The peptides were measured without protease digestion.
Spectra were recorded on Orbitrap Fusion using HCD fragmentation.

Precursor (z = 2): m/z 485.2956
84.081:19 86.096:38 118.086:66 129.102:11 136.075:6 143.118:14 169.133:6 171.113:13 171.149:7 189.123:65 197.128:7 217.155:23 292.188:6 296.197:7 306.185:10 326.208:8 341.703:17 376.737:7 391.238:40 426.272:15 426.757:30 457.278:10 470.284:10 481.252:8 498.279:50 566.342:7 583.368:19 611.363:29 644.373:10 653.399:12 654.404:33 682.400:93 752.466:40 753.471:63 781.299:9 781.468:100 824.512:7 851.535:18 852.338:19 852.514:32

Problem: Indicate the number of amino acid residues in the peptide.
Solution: Number of residues: 9.

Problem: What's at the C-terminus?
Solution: Residue: valine (V).

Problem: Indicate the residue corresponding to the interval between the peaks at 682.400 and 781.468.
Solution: gap=99.068; residue=valine (V); residue mass=99.068

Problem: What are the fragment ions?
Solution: [(118.086, "y1+"), (189.123, "y2+"), (498.279, "b4+"), (611.363, "b5+"), (306.185, "b5++"), (682.400, "b6+"), (341.703, "b6++"), (781.468, "b7+"), (391.238, "b7++"), (426.757, "b8++"), (171.113, "y2-H2O+"), (481.252, "b4-NH3+"), (470.284, "a4+"), (583.368, "a5+"), (654.404, "a6+"), (753.471, "a7+"), (86.096, "immonium L/I")]

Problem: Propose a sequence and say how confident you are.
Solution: RINNIAVAV 0.99

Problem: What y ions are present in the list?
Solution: y1 and y2.